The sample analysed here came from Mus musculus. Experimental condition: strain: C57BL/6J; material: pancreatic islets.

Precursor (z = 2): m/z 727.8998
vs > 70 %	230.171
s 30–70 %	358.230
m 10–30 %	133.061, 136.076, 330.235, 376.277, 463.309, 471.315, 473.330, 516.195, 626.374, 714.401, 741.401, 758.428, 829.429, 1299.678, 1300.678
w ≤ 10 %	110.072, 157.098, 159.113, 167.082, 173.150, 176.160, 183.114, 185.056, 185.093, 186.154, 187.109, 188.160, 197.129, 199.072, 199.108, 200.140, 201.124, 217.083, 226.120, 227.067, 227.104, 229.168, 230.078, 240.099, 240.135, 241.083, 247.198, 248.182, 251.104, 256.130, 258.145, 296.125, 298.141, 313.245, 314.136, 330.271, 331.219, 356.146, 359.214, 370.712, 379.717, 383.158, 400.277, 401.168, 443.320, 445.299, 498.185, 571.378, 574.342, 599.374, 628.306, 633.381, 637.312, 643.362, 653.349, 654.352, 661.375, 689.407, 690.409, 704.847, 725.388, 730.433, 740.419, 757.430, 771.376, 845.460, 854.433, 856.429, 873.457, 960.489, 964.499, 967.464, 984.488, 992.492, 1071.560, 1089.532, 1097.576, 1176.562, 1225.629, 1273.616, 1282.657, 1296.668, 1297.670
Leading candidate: (tmt)-QLQDN(deam)YSK(tmt)
Certainty: confident
Other contenders: none in contention
Modifications: a TMT 6/10/11-plex tag on the N-terminus, deamidation on N5 and a TMT 6/10/11-plex tag on K8; Molecular formula: C58[13C]8H105N13[15N]2O21; Precursor mass error: +2.2 ppm; Explained intensity: 48%; Cleavages seen: 7 of 7
Peak labels:
* 136.076 = Imm-Y
* 230.171 = cleaved tag
* 330.235 = a(1)
* 358.230 = b(1)
* 376.277 = y(1)
* 443.320 = a(2)
* 445.299 = y(2)-H2O
* 463.309 = y(2)
* 471.315 = b(2)
* 571.378 = a(3)
* 599.374 = b(3)
* 626.374 = y(3)
* 714.401 = b(4)
* 741.401 = y(4)
* 829.429 = b(5)
* 856.429 = y(5)
* 964.499 = a(6)
* 967.464 = y(6)-NH3
* 984.488 = y(6)
* 992.492 = b(6)
* 1097.576 = y(7)